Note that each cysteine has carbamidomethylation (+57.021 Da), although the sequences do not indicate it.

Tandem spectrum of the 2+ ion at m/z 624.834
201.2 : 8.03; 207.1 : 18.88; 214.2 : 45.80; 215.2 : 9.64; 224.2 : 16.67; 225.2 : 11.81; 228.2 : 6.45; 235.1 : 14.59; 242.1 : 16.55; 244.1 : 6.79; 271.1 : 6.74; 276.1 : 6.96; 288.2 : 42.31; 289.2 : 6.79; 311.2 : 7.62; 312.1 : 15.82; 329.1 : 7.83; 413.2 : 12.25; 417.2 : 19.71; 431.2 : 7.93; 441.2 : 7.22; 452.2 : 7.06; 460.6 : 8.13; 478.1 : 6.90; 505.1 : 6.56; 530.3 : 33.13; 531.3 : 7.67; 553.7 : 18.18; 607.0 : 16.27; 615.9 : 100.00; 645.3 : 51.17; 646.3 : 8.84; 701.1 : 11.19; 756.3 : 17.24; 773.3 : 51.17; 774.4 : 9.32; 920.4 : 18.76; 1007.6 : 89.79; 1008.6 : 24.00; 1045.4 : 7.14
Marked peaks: 288.2: y2, 417.2: y3, 530.3: y4, 645.3: y5, 773.3: y6, 920.4: y7, 460.6: y7++, 1007.6: y8, 242.1: b2, 329.1: b3, 271.1: y2-NH3, 756.3: y6-NH3, 224.2: b2-H2O, 311.2: b3-H2O, 312.1: b3-NH3, 214.2: a2, 615.9: prec-H2O++, 531.3: y4 M+1, 646.3: y5 M+1, 774.4: y6 M+1, 1008.6: y8 M+1
Proposed peptide: QLSFQDIEIR, 99%
Chemical formula: C55H89N15O18
Theoretical neutral mass: 1247.6510 Da
Explained intensity: 76%
Source protein: Holo-[acyl-carrier-protein] synthase (acpS, P96618)
Residues: 71-80
Taxon: Bacillus subtilis
Order taken from the database: Q1-L2, I9-R10

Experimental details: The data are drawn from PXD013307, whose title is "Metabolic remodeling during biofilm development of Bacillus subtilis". The sample was prepared from Bacillus subtilis subsp. subtilis NCIB 3610 = ATCC 6051 = DSM 10. Conditions of this sample: strain: NCIB 3610; material: pellicle biofilm cells; time: 28 h. Proteolytic enzyme: trypsin. Acquired with HCD fragmentation. Fragment tolerance: 0.5 m/z.